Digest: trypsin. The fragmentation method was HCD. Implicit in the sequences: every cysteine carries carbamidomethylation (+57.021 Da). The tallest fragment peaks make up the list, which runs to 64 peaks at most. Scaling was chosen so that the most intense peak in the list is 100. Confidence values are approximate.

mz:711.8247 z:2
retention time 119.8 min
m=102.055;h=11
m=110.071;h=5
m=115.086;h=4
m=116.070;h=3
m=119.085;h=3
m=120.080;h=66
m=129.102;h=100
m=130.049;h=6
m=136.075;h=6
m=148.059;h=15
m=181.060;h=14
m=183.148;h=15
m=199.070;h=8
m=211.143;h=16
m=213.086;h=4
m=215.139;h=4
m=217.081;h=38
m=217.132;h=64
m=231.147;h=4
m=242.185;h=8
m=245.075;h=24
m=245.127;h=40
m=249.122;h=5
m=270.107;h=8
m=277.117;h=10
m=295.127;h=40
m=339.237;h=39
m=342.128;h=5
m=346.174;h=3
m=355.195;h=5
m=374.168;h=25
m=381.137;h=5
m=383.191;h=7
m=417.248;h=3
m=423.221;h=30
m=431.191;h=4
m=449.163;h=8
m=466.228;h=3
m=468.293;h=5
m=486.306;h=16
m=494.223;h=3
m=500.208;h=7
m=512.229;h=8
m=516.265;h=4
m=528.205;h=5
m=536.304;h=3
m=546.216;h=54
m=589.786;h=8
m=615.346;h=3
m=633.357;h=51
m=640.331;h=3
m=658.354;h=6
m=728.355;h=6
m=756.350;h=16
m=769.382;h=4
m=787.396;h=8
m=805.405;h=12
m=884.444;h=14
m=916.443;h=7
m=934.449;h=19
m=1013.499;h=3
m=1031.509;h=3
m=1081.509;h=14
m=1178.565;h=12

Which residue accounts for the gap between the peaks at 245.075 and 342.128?
The separation is 97.053, consistent with proline (P) at residue mass 97.053.

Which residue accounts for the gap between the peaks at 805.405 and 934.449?
The peaks are 129.044 apart, matching glutamate (E) with residue mass 129.043.

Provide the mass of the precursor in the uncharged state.
Applying (m/z − 1.00728) × 2 yields 1421.635 Da.

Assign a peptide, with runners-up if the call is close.
DEPFEGDPLKFE
P(correct): 0.99

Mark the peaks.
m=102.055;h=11 [E immonium]
m=110.071;h=5 [n/a]
m=115.086;h=4 [n/a]
m=116.070;h=3 [n/a]
m=119.085;h=3 [n/a]
m=120.080;h=66 [F immonium]
m=129.102;h=100 [n/a]
m=130.049;h=6 [y1-H2O]
m=136.075;h=6 [n/a]
m=148.059;h=15 [y1]
m=181.060;h=14 [n/a]
m=183.148;h=15 [n/a]
m=199.070;h=8 [n/a]
m=211.143;h=16 [n/a]
m=213.086;h=4 [n/a]
m=215.139;h=4 [n/a]
m=217.081;h=38 [a2]
m=217.132;h=64 [n/a]
m=231.147;h=4 [n/a]
m=242.185;h=8 [n/a]
m=245.075;h=24 [b2]
m=245.127;h=40 [n/a]
m=249.122;h=5 [n/a]
m=270.107;h=8 [internal-GDP]
m=277.117;h=10 [y2-H2O]
m=295.127;h=40 [y2]
m=339.237;h=39 [internal-PLK]
m=342.128;h=5 [b3]
m=346.174;h=3 [n/a]
m=355.195;h=5 [n/a]
m=374.168;h=25 [internal-EPF]
m=381.137;h=5 [n/a]
m=383.191;h=7 [internal-GDPL]
m=417.248;h=3 [n/a]
m=423.221;h=30 [y3]
m=431.191;h=4 [internal-PFEG]
m=449.163;h=8 [internal-FEGD]
m=466.228;h=3 [n/a]
m=468.293;h=5 [n/a]
m=486.306;h=16 [internal-PLKF]
m=494.223;h=3 [n/a]
m=500.208;h=7 [n/a]
m=512.229;h=8 [n/a]
m=516.265;h=4 [n/a]
m=528.205;h=5 [n/a]
m=536.304;h=3 [y4]
m=546.216;h=54 [internal-PFEGD]
m=589.786;h=8 [y10++]
m=615.346;h=3 [y5-H2O]
m=633.357;h=51 [y5]
m=640.331;h=3 [n/a]
m=658.354;h=6 [n/a]
m=728.355;h=6 [n/a]
m=756.350;h=16 [n/a]
m=769.382;h=4 [n/a]
m=787.396;h=8 [y7-H2O]
m=805.405;h=12 [y7]
m=884.444;h=14 [n/a]
m=916.443;h=7 [y8-H2O]
m=934.449;h=19 [y8]
m=1013.499;h=3 [n/a]
m=1031.509;h=3 [n/a]
m=1081.509;h=14 [y9]
m=1178.565;h=12 [y10]

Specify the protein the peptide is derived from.
Ferredoxin (fer, P50727), residues 71 to 82.

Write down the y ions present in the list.
y1, y2, y3, y4, y5, y7, y8, y9 and y10.

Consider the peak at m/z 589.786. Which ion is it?
m/z 589.786 = y10++; the last 10 residues (PFEGDPLKFE), charge 2+.